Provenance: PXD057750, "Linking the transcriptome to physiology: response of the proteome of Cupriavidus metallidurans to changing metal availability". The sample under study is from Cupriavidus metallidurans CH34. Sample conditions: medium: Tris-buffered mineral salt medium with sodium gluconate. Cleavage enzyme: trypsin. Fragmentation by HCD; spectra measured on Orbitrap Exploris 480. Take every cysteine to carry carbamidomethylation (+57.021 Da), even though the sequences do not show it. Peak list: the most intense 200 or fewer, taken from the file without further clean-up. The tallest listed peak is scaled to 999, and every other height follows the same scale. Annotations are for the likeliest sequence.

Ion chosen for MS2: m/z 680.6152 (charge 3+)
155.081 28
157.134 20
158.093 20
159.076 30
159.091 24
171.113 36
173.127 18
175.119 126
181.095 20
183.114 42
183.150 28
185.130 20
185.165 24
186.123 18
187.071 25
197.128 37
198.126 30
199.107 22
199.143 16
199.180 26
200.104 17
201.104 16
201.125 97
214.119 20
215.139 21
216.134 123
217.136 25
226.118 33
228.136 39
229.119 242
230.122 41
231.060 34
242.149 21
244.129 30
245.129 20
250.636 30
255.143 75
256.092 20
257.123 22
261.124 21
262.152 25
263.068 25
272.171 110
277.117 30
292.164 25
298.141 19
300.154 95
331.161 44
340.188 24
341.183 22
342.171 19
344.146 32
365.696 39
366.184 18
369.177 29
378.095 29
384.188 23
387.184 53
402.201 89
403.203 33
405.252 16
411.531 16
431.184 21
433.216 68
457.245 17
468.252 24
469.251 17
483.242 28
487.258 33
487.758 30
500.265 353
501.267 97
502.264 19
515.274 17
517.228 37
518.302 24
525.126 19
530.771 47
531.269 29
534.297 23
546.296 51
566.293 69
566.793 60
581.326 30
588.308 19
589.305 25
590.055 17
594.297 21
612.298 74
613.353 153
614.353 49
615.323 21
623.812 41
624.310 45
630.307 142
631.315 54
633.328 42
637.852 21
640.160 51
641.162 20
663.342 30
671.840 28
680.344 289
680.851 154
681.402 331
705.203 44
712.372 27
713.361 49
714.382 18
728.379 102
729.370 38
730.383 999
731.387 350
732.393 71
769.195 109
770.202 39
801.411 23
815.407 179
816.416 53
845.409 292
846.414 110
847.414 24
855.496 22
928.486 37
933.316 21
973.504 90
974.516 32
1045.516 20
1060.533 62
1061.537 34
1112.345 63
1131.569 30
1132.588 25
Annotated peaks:
y1-NH3	158.093
y1	175.119
y4 2+	250.636
y2-NH3	255.143
b2	263.068
y2	272.171
int. IDD	344.146
b3	378.095
y4-NH3	483.242
y4	500.265
y4 isotope	501.267
b4	525.126
y5	613.353
y5 isotope	614.353
b5	640.160
b5 isotope	641.162
b6-CH4SO	705.203
y6	728.379
b6	769.195
b6 isotope	770.202
y7	815.407
y7 isotope	816.416
y8	928.486
b8-CH4SO	933.316
b9	1112.345
Sequence: M(ox)DDM(ox)DEIDDLSDLPMPR
Estimated probability: 0.99
Bonds covered: 12 of 16 | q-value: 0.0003 | From protein: Uncharacterized protein (Rmet_2240, Q1LL57) | Species: Cupriavidus metallidurans